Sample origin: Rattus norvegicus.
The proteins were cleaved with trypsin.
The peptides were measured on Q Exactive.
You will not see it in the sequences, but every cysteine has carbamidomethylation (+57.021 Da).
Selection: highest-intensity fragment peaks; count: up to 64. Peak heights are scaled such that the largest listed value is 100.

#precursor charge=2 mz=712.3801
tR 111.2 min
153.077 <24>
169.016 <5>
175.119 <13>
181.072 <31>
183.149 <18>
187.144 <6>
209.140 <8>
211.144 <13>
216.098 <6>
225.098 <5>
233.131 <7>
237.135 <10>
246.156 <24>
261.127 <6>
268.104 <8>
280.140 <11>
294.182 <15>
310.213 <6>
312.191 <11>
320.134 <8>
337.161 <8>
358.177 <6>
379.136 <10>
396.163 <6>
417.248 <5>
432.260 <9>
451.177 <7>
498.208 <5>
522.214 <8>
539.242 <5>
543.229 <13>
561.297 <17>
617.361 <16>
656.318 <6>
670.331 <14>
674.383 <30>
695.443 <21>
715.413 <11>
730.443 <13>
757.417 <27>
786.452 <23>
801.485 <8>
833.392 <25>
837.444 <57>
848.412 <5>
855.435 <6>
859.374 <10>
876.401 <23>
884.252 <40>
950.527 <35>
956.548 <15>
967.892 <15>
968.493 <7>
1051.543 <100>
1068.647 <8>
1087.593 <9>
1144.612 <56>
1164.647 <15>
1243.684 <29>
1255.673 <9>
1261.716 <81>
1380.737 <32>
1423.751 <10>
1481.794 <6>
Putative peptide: [Carbamyl]-HVGMAVAGLLADAR
Match probability: 0.85
Next best: none of these, probability 0.15
Modifications: carbamylation on the N-terminus | Monoisotopic mass: 1422.7402 Da | Intensity explained: 25% | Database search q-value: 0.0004
Annotation: 175.119 (y1), 246.156 (y2), 715.413 (y7), 786.452 (y8), 956.548 (y10), 1087.593 (y11), 1144.612 (y12), 1243.684 (y13), 181.072 (b1), 280.140 (b2), 337.161 (b3), 539.242 (b5), 153.077 (a1), 1423.751 (parent)